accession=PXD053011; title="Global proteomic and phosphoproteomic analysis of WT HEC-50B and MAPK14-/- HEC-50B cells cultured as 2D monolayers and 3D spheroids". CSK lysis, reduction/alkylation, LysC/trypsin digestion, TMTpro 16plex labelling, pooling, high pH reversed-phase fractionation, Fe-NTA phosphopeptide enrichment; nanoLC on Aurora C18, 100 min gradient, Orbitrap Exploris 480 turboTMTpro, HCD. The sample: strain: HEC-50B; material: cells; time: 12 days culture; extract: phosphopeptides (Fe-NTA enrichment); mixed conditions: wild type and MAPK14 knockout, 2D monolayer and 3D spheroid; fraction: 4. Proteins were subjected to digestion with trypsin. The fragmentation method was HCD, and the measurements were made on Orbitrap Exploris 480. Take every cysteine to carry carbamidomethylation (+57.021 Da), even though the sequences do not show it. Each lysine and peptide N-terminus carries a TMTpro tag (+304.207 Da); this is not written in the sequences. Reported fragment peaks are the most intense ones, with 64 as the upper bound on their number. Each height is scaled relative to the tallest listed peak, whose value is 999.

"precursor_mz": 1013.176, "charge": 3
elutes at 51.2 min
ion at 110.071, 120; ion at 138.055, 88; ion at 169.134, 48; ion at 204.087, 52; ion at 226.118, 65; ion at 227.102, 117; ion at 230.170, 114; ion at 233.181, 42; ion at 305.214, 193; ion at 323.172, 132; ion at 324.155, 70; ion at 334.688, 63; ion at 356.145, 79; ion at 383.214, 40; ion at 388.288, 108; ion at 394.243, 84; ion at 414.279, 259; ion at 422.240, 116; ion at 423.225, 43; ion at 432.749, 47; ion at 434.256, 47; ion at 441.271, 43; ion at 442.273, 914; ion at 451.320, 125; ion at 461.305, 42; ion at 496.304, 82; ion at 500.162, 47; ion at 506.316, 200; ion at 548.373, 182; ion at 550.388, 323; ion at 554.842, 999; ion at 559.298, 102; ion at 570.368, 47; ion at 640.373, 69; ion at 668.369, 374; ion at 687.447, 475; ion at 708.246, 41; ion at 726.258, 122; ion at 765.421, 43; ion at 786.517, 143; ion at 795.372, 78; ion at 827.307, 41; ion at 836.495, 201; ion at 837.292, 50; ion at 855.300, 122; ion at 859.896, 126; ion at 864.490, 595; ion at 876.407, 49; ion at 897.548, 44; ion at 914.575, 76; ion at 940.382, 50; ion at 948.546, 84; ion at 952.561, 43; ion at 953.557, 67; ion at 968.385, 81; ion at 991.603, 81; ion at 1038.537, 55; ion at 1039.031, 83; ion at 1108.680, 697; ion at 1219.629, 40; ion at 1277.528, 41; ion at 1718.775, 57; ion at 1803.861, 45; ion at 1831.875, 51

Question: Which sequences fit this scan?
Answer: HPEPVPEEGS(ph)EDELPPQVHKV [99%]

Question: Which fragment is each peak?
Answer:
110.071: immonium H
226.118: internal PQ
227.102: internal PE
305.214: cleaved tag
323.172: internal PPQ
324.155: internal PEP
334.688: b3^2
356.145: internal PEE
383.214: b4^2
414.279: a1
422.240: internal PPQV
423.225: internal PEPV
432.749: b5^2
442.273: b1
506.316: y6^2
550.388: y2
554.842: y7^2
559.298: internal PPQVH
570.368: internal HK
640.373: a3
668.369: b3
687.447: y3
765.421: b4
786.517: y4
795.372: b12-98^2
836.495: a5
859.896: b13-98^2
864.490: b5
897.548: y5-17
914.575: y5
991.603: internal PPQVHK
1038.537: y16-98^2
1039.031: y16-98^2 iso1
1108.680: y7
1219.629: b8
1718.775: b13-98
1831.875: b14-98

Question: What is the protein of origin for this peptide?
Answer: Autophagy-related protein 9A (ATG9A, Q7Z3C6), residues 819 to 839.